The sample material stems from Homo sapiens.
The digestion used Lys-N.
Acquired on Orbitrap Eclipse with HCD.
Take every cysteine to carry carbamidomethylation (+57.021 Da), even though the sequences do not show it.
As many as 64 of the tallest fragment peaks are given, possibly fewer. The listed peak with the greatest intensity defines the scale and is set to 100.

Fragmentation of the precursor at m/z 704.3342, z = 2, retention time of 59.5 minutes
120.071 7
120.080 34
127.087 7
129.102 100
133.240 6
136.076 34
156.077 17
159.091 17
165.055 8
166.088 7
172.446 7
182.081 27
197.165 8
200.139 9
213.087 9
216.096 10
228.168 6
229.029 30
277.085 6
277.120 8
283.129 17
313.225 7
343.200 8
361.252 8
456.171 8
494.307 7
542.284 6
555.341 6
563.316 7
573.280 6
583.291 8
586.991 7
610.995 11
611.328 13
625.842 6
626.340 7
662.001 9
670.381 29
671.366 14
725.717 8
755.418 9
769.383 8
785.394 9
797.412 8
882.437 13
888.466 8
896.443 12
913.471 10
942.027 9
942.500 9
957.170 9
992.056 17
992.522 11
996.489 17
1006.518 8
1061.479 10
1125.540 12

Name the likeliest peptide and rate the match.
KALELDPDNETY
Confidence in the match: confident

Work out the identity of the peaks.
182.081 → y1 +Y
283.129 → y2 +T
200.139 → b2 +KA
313.225 → b3 +L
555.341 → b5 +EL
670.381 → b6 +D
996.489 → b9 +PDN
1125.540 → b10 +E
456.171 → internal PDNE
136.076 → immonium Y

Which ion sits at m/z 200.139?
m/z 200.139 is labelled b2, which refers to the first 2 residues (KA), charge 1+.

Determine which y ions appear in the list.
y1 and y2.